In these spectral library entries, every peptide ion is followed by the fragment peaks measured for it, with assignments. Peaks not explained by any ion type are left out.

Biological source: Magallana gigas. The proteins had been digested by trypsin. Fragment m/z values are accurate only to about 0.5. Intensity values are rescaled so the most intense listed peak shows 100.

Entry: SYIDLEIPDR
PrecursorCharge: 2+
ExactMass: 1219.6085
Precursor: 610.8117
msms:
  387.34: 100  # y3
  834.47: 73  # b7
  629.42: 71  # y5
  500.28: 62  # y4
  857.50: 49  # y7
  592.29: 40  # b5
  602.05: 38  # parent-H2O 2+
  721.42: 37  # b6
  970.55: 36  # y8
  485.81: 24  # y8 2+
  742.55: 19  # y6
  703.41: 19  # b6-H2O
  816.45: 18  # b7-H2O
  593.30: 18  # b5 isotope
  835.46: 16  # b7 isotope
  223.19: 16  # a2
  479.33: 16  # b4
  858.43: 15  # y7 isotope
  251.18: 14  # b2
  574.40: 14  # b5-H2O
  971.60: 14  # y8 isotope
  501.39: 14  # y4 isotope
  722.40: 11  # b6 isotope
  630.47: 11  # y5 isotope
  388.33: 11  # y3 isotope
  364.29: 10  # b3
Confidence in the match: firm

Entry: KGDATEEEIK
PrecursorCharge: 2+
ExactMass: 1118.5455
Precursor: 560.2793
msms:
  551.57: 100  # parent-H2O 2+
  860.41: 58  # b8
  991.47: 45  # y9
  861.40: 25  # b8 isotope
  973.44: 25  # b9
  260.27: 23  # y2
  992.44: 18  # y9 isotope
  518.30: 15  # y4
  819.41: 12  # y7
  748.39: 10  # y6
  731.38: 9  # b7
  934.45: 8  # y8
  842.39: 7  # b8-H2O
  602.33: 6  # b6
  371.32: 6  # y3-H2O
  647.40: 6  # y5
Confidence in the match: firm

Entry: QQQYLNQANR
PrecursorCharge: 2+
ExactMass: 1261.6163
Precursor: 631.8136
msms:
  623.00: 100  # parent-H2O 2+
  602.28: 15  # y5
  531.25: 11  # b4-NH3
  715.46: 7  # y6
  603.35: 7  # y5 isotope
  368.27: 5  # b3-NH3
  878.49: 5  # y7
  644.35: 4  # b5-NH3
  757.27: 4  # b6-H2O
  488.35: 4  # y4
  360.32: 3  # y3
Confidence in the match: firm

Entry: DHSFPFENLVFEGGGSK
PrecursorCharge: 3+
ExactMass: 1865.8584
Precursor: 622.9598
msms:
  593.98: 100  # b10 2+
  544.40: 83  # b9 2+
  681.37: 71  # y7
  780.49: 46  # y8
  682.38: 19  # y7 isotope
  667.51: 15  # b11 2+
  781.46: 15  # y8 isotope
  731.75: 14  # b12 2+
  405.31: 11  # y5
  534.28: 9  # y6
  817.66: 9  # b15 2+
  1087.44: 8  # b9
  974.37: 8  # b8
  487.67: 7  # b8 2+
  390.90: 7  # y8 2+
  663.39: 6  # y7-H2O
Confidence in the match: firm

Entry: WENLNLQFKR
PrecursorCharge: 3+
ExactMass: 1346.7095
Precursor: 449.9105
msms:
  516.93: 100  # y8 2+
  581.47: 82  # y9 2+
  572.47: 56  # y9-H2O 2+
  444.30: 50  # parent-H2O 3+
  440.88: 49  # b7-H2O 2+
  459.94: 17  # y7 2+
  316.19: 10  # b2
  403.42: 10  # y6 2+
  288.23: 5  # a2
  175.10: 5  # y1
  578.30: 4  # y4
Confidence in the match: firm

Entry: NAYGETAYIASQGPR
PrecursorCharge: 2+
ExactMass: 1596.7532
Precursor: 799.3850
msms:
  891.43: 100  # y8
  615.36: 98  # y6
  544.27: 96  # y5
  707.03: 81  # y13 2+
  728.41: 69  # y7
  790.15: 66  # parent-H2O 2+
  1054.40: 53  # b10
  1269.51: 47  # b12
  1249.60: 44  # y12
  329.26: 43  # y3
  983.46: 43  # b9
  1063.55: 42  # y10
  962.49: 38  # y9
  984.52: 34  # b9 isotope
  892.55: 33  # y8 isotope
  1270.57: 29  # b12 isotope
  689.33: 27  # b7-H2O
  1037.46: 27  # b10-NH3
  1055.41: 24  # b10 isotope
  870.45: 23  # b8
  1326.44: 21  # b13
  966.42: 21  # b9-NH3
Confidence in the match: firm